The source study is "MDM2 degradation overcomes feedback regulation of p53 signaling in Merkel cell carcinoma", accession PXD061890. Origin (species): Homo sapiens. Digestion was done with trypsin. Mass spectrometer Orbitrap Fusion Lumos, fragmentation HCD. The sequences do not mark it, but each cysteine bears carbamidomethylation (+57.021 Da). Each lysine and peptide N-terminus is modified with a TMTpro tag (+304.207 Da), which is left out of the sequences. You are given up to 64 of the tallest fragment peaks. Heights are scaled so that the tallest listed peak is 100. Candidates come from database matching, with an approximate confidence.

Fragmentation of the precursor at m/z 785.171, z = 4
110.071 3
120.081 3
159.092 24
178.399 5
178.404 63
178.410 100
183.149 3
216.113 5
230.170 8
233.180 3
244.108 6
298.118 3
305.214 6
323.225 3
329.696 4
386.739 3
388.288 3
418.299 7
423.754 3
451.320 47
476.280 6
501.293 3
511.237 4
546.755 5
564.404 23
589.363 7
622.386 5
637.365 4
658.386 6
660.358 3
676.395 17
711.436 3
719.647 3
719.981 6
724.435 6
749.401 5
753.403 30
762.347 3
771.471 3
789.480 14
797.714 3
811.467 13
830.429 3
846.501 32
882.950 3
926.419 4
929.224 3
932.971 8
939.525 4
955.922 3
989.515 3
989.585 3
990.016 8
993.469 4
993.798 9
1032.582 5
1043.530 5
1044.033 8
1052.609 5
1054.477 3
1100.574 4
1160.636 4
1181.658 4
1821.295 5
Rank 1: GNLSLGWQLTSQETHELQSCLK
Est. probability: 99%
PTMs: only the fixed ones
Chemical formula: C124[13C]14H223N33[15N]4O43S
Matched intensity: 44%
Backbone bonds with an ion: 15 of 21
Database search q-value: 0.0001
From protein: Probable helicase senataxin (SETX, Q7Z333)
Residues: 568-589
Order taken from the database: G1-N2, T10-H15
Annotated peaks: 110.071 is Imm-H, 159.092 is Imm-W, 216.113 is internal-GW-CO, 244.108 is internal-GW, 305.214 is whole tag, 451.320 is y(1)+, 476.280 is b(2)+, 564.404 is y(2)+, 589.363 is b(3)+, 658.386 is b(4)-H2O+, 676.395 is b(4)+, 724.435 is y(3)+, 771.471 is b(5)-H2O+, 789.480 is b(5)+, 811.467 is y(4)+, 846.501 is b(6)+, 932.971 is y(13)++, 939.525 is y(5)+, 989.515 is y(14)++, 1032.582 is b(7)+, 1043.530 is b(16)++, 1044.033 is b(16)++ iso1, 1052.609 is y(6)+, 1160.636 is b(8)+, 1181.658 is y(7)+